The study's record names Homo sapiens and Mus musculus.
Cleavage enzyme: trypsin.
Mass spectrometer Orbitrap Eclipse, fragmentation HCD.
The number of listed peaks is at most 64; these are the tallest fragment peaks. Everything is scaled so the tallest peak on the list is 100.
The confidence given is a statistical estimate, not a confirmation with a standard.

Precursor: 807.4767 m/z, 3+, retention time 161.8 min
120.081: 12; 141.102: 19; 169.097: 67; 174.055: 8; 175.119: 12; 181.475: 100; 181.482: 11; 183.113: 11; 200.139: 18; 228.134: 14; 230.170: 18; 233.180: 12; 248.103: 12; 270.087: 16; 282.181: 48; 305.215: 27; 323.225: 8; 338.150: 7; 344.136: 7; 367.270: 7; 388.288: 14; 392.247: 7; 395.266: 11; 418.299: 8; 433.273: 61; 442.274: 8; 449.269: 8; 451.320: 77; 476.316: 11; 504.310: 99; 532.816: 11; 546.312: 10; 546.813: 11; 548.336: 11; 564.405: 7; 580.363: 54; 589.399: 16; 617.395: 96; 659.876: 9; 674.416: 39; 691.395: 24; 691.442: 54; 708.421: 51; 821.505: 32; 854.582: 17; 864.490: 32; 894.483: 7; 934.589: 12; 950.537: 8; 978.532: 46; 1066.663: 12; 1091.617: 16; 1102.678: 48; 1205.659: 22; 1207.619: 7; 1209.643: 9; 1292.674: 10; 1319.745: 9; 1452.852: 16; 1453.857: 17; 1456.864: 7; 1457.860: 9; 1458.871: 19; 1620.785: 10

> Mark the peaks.
y1 +K[TMTpro] at 451.320, y2 +E at 580.363, y3 +Q at 708.421, y4 +L at 821.505, y5 +L at 934.589, y7 +PA at 1102.678, b1 +[TMTpro]-Q at 433.273, b2 +A at 504.310, b3 +I at 617.395, b4 +G at 674.416, b5 +W[Trp->Kynurenin] at 864.490, b6 +N at 978.532, b7 +I at 1091.617, b8 +N at 1205.659, y3-NH3 at 691.395, a2 at 476.316, a3 at 589.399, a6 at 950.537, PA-CO internal at 141.102, PA internal at 169.097, NI-CO internal at 200.139, NI internal at 228.134, GW[Trp->Kynurenin] internal at 248.103, IPA internal at 282.181, IPAL internal at 395.266, tag ion at 305.215

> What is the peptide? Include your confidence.
[TMTpro]-QAIGW[Trp->Kynurenin]NINIPALLQEK[TMTpro]
P(correct): 0.90

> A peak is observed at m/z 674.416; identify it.
m/z 674.416 is assigned as b4, that is, the first 4 residues (QAIG), charge 1+.

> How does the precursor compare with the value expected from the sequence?
That is an error of -0.1 ppm, since the calculated m/z is 807.4768.

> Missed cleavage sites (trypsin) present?
No missed sites.